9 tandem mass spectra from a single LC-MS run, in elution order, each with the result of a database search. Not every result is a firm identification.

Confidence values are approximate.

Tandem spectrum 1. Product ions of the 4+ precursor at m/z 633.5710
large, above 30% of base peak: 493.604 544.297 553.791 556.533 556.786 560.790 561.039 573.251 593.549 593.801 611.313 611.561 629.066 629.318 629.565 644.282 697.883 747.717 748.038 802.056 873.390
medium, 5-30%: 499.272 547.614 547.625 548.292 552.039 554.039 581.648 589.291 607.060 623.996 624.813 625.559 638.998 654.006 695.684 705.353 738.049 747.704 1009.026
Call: KYNAEKPKNAIHTYTQAGSHMAA
Assignment confidence: toss-up, 60%
Identified fragments: 499.272 b13+++, 573.251 y6, 629.066 prec-H2O++++, 629.318 prec-NH3++++, 629.565 prec-NH3++++ isotope, 644.282 y7, 697.883 b12++, 873.390 y9

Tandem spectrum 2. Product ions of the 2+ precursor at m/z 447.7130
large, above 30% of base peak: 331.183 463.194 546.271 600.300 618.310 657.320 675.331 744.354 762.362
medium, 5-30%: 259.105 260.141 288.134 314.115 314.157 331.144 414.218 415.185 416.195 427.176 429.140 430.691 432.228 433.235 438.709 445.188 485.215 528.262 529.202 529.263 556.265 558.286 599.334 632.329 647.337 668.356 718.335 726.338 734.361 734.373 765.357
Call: KMATWGSN
Assignment confidence: near certain, 99%
Calculated monoisotopic mass: 893.4065 Da | Precursor error: +5.5 ppm | Protein's organism: Mus musculus
Identified fragments: 259.105 y3-H2O, 260.141 b2, 288.134 int. TW, 314.157 b3-NH3, 331.183 b3, 414.218 b4-H2O, 416.195 int. ATWG, 432.228 b4, 438.709 prec-H2O++, 445.188 y4-H2O, 463.194 y4, 600.300 b5-H2O, 618.310 b5, 647.337 a6, 657.320 b6-H2O, 675.331 b6, 744.354 b7-H2O, 762.362 b7

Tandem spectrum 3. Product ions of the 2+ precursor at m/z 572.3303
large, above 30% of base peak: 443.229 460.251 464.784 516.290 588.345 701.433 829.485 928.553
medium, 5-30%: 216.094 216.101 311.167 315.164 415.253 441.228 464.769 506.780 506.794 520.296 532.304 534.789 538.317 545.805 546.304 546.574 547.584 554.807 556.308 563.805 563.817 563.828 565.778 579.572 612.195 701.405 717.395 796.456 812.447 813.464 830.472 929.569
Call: SQVQLKGRDL
Assignment confidence: near certain, 99%
Calculated monoisotopic mass: 1142.6408 Da | Precursor error: +4.6 ppm | Protein's organism: Mus musculus
Identified fragments: 216.101 b2, 315.164 b3, 415.253 y7++, 443.229 b4, 460.251 y4, 464.784 y8++, 506.780 b9++, 520.296 y9-NH3++, 556.308 b5, 563.817 prec-NH3++, 588.345 y5, 701.433 y6, 812.447 y7-NH3, 829.485 y7, 928.553 y8

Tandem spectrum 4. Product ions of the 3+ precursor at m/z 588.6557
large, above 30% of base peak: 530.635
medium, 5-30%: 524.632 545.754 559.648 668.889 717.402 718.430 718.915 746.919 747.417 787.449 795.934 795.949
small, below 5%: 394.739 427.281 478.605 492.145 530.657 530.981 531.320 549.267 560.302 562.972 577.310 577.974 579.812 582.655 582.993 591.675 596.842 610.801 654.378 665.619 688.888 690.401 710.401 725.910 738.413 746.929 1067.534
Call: SSPGGAYVTRSSAVRLR
Assignment confidence: toss-up, 60%
Identified fragments: 394.739 y7++, 427.281 y3-NH3, 530.635 y15+++, 559.648 y16+++, 582.655 prec-H2O+++, 582.993 prec-H2O+++ isotope, 654.378 y11++, 738.413 y14-NH3++, 746.919 y14++

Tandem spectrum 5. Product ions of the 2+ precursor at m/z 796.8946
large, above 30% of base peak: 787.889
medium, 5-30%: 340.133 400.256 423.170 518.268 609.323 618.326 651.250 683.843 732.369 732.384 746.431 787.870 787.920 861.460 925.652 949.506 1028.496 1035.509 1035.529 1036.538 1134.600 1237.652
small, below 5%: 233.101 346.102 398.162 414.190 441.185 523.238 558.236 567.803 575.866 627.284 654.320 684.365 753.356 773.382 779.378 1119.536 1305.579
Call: EPMTVSSDQMAKLR
Assignment confidence: near certain, 99%
Calculated monoisotopic mass: 1591.7698 Da | Precursor error: +3.0 ppm | Protein's organism: Mus musculus
Identified fragments: 340.133 b3-H2O, 441.185 b4-H2O, 518.268 y9++, 567.803 y10++, 609.323 y11-H2O++, 618.326 y11++, 627.284 b6-H2O, 683.843 y12++, 732.369 y13++, 746.431 y6, 787.889 prec-H2O++, 861.460 y7, 1035.529 y9, 1036.538 y9 isotope, 1134.600 y10, 1305.579 b12

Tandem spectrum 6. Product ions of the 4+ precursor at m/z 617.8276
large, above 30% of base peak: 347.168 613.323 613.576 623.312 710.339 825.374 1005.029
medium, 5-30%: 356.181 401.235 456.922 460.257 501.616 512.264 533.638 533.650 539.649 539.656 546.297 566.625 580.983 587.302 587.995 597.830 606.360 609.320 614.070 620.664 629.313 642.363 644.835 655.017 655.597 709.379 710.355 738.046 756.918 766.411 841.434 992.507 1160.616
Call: EKKSLKDTTEKELLDSYIDGR
Assignment confidence: very likely, 90%
Calculated monoisotopic mass: 2467.2806 Da | Precursor error: +0.3 ppm | Protein's organism: Mus musculus
Identified fragments: 347.168 y3, 460.257 y4, 613.323 prec-H2O++++, 613.576 prec-NH3++++, 623.312 y5, 709.379 b12++, 710.339 y6, 710.355 y12-H2O++, 756.918 b13-H2O++, 825.374 y7, 1005.029 b17++, 1160.616 b10

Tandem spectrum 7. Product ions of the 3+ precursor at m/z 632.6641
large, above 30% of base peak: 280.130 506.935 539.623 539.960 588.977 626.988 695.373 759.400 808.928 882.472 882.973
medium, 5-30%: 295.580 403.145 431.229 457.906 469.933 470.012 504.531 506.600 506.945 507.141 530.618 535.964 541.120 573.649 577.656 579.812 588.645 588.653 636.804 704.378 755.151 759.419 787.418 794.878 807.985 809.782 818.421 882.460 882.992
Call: SSFKRTSPFLTHQVFN
Assignment confidence: very likely, 90%
Calculated monoisotopic mass: 1894.9690 Da | Precursor error: +0.8 ppm | Protein's organism: Mus musculus
Identified fragments: 280.130 y2, 626.988 prec-NH3+++, 695.373 b12++, 759.400 b13++, 808.928 b14++, 882.460 b15++

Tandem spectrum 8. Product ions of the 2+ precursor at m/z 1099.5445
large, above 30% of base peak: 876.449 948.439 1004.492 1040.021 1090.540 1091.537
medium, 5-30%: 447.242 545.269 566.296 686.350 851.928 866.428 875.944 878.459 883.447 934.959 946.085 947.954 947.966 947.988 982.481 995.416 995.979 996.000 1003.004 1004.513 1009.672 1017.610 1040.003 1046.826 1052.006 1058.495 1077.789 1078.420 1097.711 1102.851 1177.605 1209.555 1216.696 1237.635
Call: LSNRSGM(+15.99)TTGSTLPVDGGFLAT
Assignment confidence: very likely, 90%
Calculated monoisotopic mass: 2197.0685 Da | Precursor error: +2.7 ppm | Protein's organism: Mus musculus
Identified fragments: 876.449 y9, 947.954 b19++, 995.979 b20-NH3++, 1004.492 b20++, 1040.021 b21++, 1090.540 prec-H2O++, 1177.605 y12, 1209.555 b12

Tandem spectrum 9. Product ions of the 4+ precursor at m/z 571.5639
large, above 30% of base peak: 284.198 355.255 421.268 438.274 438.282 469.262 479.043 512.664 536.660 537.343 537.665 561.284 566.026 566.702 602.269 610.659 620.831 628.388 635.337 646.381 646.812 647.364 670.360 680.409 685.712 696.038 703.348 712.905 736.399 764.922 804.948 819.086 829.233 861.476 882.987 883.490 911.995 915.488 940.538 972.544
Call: PMILGYWNVRGLTHPIRM(+15.99)L
Assignment confidence: toss-up, 55%
Identified fragments: 635.337 b11-H2O++, 646.381 y11-NH3++, 685.712 y17+++, 804.948 y13++, 883.490 y7

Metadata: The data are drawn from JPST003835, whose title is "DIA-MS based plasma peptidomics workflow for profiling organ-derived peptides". Sample origin: Mus musculus. Sample details: material: liver; extract: endogenous peptide extract. No protease was added before measurement. Instrument for these spectra: timsTOF HT.